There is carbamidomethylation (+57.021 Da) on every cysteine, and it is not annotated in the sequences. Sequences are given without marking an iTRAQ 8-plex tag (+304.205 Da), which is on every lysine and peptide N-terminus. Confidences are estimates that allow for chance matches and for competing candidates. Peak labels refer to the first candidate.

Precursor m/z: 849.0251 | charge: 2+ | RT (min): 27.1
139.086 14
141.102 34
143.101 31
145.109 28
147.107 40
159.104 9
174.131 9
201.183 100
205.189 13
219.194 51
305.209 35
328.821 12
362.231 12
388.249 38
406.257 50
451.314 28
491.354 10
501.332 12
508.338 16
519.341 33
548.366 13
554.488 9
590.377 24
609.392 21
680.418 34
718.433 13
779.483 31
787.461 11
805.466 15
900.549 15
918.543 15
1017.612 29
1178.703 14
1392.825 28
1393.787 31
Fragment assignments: 305.209: whole tag; 406.257: b1; 451.314: y1; 501.332: b2-H2O; 508.338: y2; 519.341: b2; 590.377: b3; 609.392: y3; 680.418: y4; 718.433: b4; 779.483: y5; 787.461: b5-H2O; 805.466: b5; 900.549: b6-H2O; 918.543: b6; 1017.612: b7; 1178.703: y9
Putative IDs:
#1 TIAQSIVATGK (0.99)
Modified residues: only the fixed ones | Elemental formula: C61[13C]14H133N19[15N]2O22 | Precursor mass error: +0.7 ppm | Cleavages seen: 10 of 10 | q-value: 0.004 | Protein: Fructose-bisphosphate aldolase (A0A161BXA8) | Residues: 18-28 | Termini: one end was not made by the enzyme

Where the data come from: Species sampled: Ctenopharyngodon idella. Proteins were digested with trypsin. For these measurements the instrument was Q Exactive.